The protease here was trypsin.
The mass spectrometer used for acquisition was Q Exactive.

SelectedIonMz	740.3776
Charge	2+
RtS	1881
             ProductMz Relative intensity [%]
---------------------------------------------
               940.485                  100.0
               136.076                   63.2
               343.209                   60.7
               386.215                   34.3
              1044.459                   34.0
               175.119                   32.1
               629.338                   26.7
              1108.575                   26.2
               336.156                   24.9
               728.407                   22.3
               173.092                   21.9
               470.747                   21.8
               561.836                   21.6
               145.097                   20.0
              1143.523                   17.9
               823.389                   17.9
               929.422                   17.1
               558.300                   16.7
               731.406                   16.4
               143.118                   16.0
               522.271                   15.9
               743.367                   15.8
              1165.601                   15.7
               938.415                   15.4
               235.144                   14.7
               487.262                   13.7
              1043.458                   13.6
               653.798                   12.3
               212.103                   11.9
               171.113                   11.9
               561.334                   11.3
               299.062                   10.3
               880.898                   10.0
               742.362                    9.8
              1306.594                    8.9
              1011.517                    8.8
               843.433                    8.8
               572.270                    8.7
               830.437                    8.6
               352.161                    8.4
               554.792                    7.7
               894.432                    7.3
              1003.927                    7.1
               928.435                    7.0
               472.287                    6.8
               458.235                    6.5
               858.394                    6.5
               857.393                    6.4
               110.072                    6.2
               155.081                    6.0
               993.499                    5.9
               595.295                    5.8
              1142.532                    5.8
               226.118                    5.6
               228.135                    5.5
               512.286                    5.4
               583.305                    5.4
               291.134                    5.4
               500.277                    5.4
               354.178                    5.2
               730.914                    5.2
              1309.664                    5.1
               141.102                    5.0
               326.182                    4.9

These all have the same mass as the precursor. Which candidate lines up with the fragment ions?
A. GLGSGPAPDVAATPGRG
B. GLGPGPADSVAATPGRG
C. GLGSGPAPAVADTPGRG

A = GLGSGPAPDVAATPGRG. Matched b and y ions per candidate: 16 for A, 9 for B and 14 for C.

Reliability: 90%
Peak identities:
143.118: a2
171.113: b2
226.118: internal-GPA
228.135: b3
354.178: b5-H2O
386.215: y4
470.747: y10²⁺
487.262: y5
522.271: b7-H2O
554.792: y12²⁺
558.300: y6
583.305: y13²⁺
629.338: y7
728.407: y8
843.433: y9
940.485: y10
993.499: b12
1011.517: y11
1108.575: y12
1165.601: y13
Another precursor seems to contribute: TAYVDADFHDPAR (2+), giving b2 173.092, y1 175.119, b3 336.156, y3 343.209, y4 458.235, y5 595.295, y6 742.362, y7 857.393, y8 928.435, y9 1043.458